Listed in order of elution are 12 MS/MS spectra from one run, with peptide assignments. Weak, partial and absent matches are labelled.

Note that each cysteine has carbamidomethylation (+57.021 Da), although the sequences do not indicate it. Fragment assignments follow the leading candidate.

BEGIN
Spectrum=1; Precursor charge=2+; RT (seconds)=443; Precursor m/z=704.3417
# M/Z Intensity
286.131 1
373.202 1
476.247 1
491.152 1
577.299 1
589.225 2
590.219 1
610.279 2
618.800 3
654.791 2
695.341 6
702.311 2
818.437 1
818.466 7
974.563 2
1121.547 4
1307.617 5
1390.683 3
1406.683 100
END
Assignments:
818.466 y7
974.563 y9
491.152 b5
590.219 b6
695.341 precursor-H2O²⁺
Top hit: GECSGVTLEEAKK
Posterior probability: 75%
Other candidates: none found

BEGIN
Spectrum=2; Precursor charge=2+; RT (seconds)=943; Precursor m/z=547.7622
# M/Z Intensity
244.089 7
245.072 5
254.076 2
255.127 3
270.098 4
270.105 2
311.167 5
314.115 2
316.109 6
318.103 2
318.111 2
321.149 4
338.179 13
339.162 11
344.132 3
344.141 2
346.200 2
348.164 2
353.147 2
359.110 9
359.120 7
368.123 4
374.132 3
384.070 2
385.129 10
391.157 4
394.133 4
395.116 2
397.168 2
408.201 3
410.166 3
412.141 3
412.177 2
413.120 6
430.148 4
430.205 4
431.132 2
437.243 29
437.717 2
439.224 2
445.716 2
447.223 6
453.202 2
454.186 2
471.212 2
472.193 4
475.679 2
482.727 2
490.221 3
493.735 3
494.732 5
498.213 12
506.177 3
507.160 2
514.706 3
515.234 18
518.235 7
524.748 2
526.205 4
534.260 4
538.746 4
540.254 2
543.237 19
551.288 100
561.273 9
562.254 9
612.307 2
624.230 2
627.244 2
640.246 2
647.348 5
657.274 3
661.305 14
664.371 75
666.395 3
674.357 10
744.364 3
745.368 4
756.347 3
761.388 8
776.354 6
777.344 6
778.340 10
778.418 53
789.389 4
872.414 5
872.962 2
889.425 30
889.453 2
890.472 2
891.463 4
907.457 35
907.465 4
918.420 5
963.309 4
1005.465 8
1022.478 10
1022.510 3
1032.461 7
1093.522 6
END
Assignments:
338.179 y2
437.243 y3
551.288 y4
664.371 y5
778.418 y6
907.465 y7
1022.478 y8
316.109 b3
430.148 b4
543.237 b5
657.274 b6
756.347 b7
321.149 y2-NH3
534.260 y4-NH3
647.348 y5-NH3
761.388 y6-NH3
889.453 y7-H2O
445.716 y7-NH3²⁺
1005.465 y8-NH3
412.141 b4-H2O
413.120 b4-NH3
526.205 b5-NH3
640.246 b6-NH3
538.746 precursor-NH3²⁺
1093.522 precursor
244.089 int. EN
245.072 int. DE
471.212 int. ENLN
Top hit: ADENLNVYR isolated at M+1
Posterior probability: 99%
Other candidates: none found
Share of listed intensity explained: 52%
Bond coverage: 7 of 8

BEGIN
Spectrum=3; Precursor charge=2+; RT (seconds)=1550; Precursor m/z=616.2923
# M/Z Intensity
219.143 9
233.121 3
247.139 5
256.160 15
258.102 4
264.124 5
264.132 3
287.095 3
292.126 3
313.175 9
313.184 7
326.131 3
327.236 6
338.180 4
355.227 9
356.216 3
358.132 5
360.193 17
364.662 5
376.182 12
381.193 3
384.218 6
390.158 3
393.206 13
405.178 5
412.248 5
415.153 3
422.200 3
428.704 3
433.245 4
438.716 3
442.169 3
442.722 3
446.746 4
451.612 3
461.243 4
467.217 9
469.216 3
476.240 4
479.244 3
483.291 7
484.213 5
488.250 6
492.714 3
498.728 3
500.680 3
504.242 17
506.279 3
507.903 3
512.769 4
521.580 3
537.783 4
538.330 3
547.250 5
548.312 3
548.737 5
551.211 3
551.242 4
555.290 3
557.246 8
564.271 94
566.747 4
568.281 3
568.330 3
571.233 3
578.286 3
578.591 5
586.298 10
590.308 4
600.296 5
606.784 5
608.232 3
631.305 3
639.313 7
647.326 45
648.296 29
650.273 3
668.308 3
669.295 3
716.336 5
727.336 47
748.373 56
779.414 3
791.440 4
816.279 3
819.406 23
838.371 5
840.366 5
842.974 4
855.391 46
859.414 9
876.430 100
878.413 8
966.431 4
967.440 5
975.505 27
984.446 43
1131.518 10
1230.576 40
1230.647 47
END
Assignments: -
Top hit: no peptide assigned

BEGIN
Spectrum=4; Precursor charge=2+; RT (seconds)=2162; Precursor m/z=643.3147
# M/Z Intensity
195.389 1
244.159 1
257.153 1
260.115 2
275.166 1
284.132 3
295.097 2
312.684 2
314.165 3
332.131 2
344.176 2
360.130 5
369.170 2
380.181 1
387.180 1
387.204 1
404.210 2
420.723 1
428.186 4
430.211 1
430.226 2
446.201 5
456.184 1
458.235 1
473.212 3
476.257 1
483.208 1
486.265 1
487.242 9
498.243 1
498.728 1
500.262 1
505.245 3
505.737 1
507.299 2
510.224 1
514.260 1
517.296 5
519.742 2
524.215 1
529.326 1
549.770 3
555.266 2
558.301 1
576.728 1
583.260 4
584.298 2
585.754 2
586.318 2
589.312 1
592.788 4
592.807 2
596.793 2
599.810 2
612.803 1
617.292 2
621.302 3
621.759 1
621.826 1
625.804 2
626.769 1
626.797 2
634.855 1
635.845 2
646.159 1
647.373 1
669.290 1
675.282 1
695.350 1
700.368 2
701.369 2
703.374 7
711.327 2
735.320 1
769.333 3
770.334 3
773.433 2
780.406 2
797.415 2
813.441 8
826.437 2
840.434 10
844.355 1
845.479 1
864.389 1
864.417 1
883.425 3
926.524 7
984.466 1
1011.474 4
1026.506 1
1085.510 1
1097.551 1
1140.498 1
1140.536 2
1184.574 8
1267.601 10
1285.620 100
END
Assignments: -
Top hit: unassigned

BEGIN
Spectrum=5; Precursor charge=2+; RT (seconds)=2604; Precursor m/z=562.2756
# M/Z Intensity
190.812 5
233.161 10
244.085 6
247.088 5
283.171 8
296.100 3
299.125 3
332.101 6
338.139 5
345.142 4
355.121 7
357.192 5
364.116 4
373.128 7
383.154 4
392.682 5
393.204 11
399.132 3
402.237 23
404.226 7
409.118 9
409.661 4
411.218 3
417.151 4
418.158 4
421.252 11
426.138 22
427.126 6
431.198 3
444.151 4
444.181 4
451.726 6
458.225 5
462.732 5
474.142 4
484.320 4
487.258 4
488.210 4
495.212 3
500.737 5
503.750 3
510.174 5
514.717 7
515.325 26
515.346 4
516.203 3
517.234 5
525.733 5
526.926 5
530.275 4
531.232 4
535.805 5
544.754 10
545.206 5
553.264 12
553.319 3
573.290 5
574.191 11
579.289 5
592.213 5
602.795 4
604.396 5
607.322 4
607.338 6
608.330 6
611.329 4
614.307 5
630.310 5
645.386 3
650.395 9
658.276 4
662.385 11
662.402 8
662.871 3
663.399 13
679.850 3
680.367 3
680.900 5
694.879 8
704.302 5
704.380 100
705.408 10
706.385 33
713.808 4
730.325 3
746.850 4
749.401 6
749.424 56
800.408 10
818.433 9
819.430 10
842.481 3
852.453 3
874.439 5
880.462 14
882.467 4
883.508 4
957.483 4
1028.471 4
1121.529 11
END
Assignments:
421.252 y3
607.338 y4
704.380 y5
818.433 y6
503.750 y8²⁺
418.158 b4
404.226 y3-NH3
451.726 y7-NH3²⁺
1121.529 precursor
819.430 y6+i
Top hit: DSTNPWFVR isolated at M+2
Posterior probability: 75%
Other candidates: ENMSFLAGVR, probability 10%
The fragments do not clearly separate these candidates.

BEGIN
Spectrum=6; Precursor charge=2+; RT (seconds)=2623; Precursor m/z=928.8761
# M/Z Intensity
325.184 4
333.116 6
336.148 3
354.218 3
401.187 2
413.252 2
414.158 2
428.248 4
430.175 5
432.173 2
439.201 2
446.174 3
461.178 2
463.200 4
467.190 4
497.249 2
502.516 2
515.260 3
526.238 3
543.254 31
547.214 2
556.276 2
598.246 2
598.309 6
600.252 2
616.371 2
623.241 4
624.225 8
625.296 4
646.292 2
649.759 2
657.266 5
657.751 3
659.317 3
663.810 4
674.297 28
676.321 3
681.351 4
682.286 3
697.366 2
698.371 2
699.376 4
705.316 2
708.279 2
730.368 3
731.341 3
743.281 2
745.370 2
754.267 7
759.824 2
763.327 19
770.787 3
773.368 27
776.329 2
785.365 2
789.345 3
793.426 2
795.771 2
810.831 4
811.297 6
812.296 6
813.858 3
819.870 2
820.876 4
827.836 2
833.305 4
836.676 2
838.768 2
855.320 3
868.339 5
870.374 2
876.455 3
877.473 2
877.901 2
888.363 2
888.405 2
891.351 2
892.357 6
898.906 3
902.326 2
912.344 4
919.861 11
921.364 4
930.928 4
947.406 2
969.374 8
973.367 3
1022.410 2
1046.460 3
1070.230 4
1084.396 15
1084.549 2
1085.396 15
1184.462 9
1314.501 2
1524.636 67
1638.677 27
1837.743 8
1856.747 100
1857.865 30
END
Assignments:
463.200 y4
623.241 y5
754.267 y6
811.297 y7
912.344 y8
969.374 y9
1084.396 y10
1314.501 y12
657.751 y12²⁺
1524.636 y14
1638.677 y15
333.116 b3
430.175 b4
543.254 b5
674.297 b6
773.368 b7
888.405 b8
1046.460 b10
446.174 y4-NH3
810.831 y15-H2O²⁺
526.238 b5-NH3
657.266 b6-NH3
870.374 b8-H2O
515.260 a5
745.370 a7
919.861 precursor-H2O²⁺
1856.747 precursor
325.184 int. NPI
556.276 int. PIMVD
1085.396 y10+i
Top hit: SMNPIMVDGTGMCGACR
Posterior probability: 99%
Other candidates: none found
Precursor mass error: -7.1 ppm
Share of listed intensity explained: 61%
Bond coverage: 12 of 16

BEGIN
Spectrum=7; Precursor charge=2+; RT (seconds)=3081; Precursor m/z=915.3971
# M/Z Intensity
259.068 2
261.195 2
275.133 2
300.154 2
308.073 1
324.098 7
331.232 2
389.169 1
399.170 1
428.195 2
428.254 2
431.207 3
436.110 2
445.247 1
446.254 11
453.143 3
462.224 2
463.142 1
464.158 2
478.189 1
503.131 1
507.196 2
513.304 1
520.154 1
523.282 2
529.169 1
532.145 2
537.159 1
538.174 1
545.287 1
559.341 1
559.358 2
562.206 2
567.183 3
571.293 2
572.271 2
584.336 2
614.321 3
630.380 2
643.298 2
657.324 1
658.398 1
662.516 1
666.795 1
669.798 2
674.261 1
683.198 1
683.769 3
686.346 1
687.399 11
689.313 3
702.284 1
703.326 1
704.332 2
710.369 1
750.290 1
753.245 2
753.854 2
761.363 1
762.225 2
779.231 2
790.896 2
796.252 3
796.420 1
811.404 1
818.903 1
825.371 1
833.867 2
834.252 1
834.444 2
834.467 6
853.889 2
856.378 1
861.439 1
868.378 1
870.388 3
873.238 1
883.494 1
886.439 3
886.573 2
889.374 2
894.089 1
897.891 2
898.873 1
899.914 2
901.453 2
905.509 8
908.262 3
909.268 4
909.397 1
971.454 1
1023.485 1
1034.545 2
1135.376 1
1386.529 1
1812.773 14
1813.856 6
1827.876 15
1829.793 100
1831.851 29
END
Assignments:
331.232 y3
446.254 y4
559.341 y5
630.380 y6
687.399 y7
834.467 y8
905.509 y9
1034.545 y10
753.854 y14²⁺
833.867 y15²⁺
324.098 b2
453.143 b3
567.183 b4
796.252 b6
779.231 b6-NH3
908.262 b7-NH3
1829.793 precursor
Top hit: YCENDNEAFGAIDAIK
Posterior probability: 99%
Other candidates: none found
Precursor mass error: -7.7 ppm
Share of listed intensity explained: 46%
Bond coverage: 12 of 15

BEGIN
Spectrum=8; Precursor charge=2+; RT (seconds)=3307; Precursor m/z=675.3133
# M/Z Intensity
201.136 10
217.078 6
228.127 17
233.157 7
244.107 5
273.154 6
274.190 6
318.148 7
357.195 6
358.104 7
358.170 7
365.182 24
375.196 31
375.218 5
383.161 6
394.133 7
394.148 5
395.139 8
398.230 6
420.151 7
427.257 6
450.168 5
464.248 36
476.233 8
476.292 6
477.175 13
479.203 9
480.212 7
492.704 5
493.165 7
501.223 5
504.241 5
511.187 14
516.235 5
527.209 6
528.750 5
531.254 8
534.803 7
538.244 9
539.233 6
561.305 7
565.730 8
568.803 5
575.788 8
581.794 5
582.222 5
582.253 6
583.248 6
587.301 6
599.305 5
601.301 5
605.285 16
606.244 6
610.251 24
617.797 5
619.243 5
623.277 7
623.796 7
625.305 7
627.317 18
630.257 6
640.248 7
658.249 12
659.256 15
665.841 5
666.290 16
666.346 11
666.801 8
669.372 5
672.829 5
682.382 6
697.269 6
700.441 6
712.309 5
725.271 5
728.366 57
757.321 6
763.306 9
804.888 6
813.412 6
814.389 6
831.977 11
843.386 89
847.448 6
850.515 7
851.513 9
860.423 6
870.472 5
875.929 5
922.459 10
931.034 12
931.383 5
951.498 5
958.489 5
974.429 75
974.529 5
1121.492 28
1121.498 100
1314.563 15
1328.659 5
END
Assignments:
365.182 y3
464.248 y4
627.317 y5
728.366 y6
843.386 y7
974.429 y8
1121.498 y9
617.797 y10²⁺
375.196 b3
479.203 y8-NH3²⁺
357.195 b3-H2O
358.170 b3-NH3
318.148 int. VMS
511.187 int. MDTY
Top hit: NIFMDTYVMSK isolated at M+1
Posterior probability: 99%
Other candidates: none found
Share of listed intensity explained: 42%
Bond coverage: 8 of 10

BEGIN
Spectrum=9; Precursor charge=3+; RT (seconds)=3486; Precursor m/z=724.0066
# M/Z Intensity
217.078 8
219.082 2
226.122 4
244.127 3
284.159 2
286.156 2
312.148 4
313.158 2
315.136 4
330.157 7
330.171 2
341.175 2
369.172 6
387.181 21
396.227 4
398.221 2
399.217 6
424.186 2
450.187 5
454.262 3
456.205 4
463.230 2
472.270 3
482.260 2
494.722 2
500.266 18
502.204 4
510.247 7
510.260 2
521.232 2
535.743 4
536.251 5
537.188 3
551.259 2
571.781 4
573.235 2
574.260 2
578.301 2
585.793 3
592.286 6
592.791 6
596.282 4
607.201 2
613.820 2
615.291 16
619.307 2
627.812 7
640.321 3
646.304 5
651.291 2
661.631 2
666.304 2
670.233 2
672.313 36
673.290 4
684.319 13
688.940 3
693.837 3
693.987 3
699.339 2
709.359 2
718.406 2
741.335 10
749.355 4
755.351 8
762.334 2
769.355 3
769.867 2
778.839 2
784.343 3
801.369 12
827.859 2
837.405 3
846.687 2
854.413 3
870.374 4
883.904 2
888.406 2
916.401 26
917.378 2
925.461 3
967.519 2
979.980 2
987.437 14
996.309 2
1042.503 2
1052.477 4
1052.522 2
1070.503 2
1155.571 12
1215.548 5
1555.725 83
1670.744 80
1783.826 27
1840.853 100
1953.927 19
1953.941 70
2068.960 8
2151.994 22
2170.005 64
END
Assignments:
510.260 y4
801.369 y6
916.401 y7
987.437 y8
1215.548 y10
1555.725 y13
1670.744 y14
1783.826 y15
1840.853 y16
1953.941 y17
2068.960 y18
217.078 b2
330.171 b3
387.181 b4
500.266 b5
615.291 b6
1070.503 b10
535.743 b10²⁺
592.286 b11²⁺
627.812 b12²⁺
749.355 b14²⁺
888.406 b16²⁺
784.343 y6-NH3
450.187 y7-NH3²⁺
769.355 y13-H2O²⁺
769.867 y13-NH3²⁺
883.904 y15-NH3²⁺
369.172 b4-H2O
482.260 b5-H2O
1052.477 b10-H2O
619.307 b12-NH3²⁺
1042.503 a10
2170.005 precursor
244.127 int. DK
456.205 int. DPDK
592.791 b11²⁺+i
Top hit: TDLGIDPDKDLADQYDFTK
Posterior probability: 99%
Other candidates: none found
Precursor mass error: -6.2 ppm
Share of listed intensity explained: 69%
Bond coverage: 14 of 18

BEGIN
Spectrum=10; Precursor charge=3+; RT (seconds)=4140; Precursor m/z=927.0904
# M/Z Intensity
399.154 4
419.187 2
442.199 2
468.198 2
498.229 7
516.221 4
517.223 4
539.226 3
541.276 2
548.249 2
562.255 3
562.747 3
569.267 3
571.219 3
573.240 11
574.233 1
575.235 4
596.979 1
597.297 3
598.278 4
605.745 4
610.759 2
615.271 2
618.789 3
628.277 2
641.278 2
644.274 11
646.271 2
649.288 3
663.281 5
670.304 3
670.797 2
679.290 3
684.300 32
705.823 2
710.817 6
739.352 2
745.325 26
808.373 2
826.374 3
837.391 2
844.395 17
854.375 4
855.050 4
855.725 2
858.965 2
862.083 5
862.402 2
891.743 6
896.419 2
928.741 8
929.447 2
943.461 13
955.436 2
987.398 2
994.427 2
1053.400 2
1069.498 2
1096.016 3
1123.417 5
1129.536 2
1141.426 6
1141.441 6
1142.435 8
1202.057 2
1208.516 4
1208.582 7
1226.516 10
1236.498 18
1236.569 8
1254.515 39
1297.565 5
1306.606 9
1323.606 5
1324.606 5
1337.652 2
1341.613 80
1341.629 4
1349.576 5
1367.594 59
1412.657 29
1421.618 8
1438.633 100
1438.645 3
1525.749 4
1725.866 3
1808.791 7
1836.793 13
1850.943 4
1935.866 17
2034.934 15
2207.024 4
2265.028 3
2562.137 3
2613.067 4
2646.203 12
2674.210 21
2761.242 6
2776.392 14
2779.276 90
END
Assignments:
516.221 y4
573.240 y5
644.274 y6
745.325 y7
844.395 y8
943.461 y9
1129.536 y10
1341.629 y12
1412.657 y13
1525.749 y14
1725.866 y16
679.290 b6
1141.441 b11
571.219 b11²⁺
1254.515 b12
1367.594 b13
684.300 b13²⁺
1438.645 b14
1836.793 b17
1935.866 b18
2034.934 b19
2207.024 b21
2674.210 b25
826.374 y8-H2O
1323.606 y12-H2O
1123.417 b11-H2O
1236.498 b12-H2O
1349.576 b13-H2O
710.817 b14-H2O²⁺
1226.516 a12
1808.791 a17
2646.203 a25
468.198 int. GHCI
498.229 int. PDWV
597.297 int. PDWVV
1324.606 y12-H2O+i
Top hit: SGSFYHTCGGSLIAPDWVVTAGHCIS
Posterior probability: 99%
Other candidates: none found
Precursor mass error: -1.3 ppm
Share of listed intensity explained: 47%
Bond coverage: 14 of 25

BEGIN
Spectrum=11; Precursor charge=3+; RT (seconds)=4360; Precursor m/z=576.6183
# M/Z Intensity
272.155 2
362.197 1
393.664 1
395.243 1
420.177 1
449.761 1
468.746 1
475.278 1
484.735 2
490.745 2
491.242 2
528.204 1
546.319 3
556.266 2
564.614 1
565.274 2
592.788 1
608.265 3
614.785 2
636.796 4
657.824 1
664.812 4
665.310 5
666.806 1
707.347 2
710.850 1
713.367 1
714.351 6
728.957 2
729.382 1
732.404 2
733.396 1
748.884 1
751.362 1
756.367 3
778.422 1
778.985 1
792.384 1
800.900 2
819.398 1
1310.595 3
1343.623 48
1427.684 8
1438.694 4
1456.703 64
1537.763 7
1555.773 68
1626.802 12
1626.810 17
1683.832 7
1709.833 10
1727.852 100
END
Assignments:
362.197 y4
546.319 y6
732.404 y7
636.796 y11²⁺
1343.623 y12
1456.703 y13
1555.773 y14
1626.810 y15
1438.694 y13-H2O
1537.763 y14-H2O
1727.852 precursor
Top hit: TAVIAYEPIWAIGTGK with a calcium ion in place of two protons (+37.947 Da); the site is not settled
Posterior probability: 90%
Other candidates: none found

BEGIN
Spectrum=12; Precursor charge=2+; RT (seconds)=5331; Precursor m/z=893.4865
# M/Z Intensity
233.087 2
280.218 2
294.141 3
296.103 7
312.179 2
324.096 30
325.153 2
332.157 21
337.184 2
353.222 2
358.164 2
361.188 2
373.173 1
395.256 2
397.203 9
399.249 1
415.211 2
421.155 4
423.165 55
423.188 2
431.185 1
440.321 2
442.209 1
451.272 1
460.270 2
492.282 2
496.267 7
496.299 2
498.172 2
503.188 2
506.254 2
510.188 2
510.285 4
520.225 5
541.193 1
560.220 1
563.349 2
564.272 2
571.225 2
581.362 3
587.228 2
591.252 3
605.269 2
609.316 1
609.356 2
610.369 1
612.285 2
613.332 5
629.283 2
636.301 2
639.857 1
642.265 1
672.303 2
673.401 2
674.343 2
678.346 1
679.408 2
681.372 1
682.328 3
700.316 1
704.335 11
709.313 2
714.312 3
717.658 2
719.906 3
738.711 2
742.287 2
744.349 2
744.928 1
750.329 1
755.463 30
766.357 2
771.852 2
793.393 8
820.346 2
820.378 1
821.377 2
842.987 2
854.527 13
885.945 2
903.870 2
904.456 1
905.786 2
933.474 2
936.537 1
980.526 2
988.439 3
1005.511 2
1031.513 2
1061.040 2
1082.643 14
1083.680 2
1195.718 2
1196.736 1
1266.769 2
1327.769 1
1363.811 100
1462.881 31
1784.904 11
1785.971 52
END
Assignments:
460.270 y4
755.463 y7
854.527 y8
1082.643 y10
1195.718 y11
1266.769 y12
1363.811 y13
1462.881 y14
324.096 b2
423.165 b3
520.225 b4
591.252 b5
704.335 b6
1031.513 b9
673.401 y13-H2O²⁺
296.103 a2
1785.971 precursor
397.203 int. PAID
510.285 int. PAIDI
609.356 int. PAIDIV
Top hit: YCVPAIDIVPVVEALK
Posterior probability: 99%
Other candidates: none found
Precursor mass error: -9.1 ppm
Share of listed intensity explained: 67%
Bond coverage: 8 of 15

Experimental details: Peptides were generated by digestion with trypsin.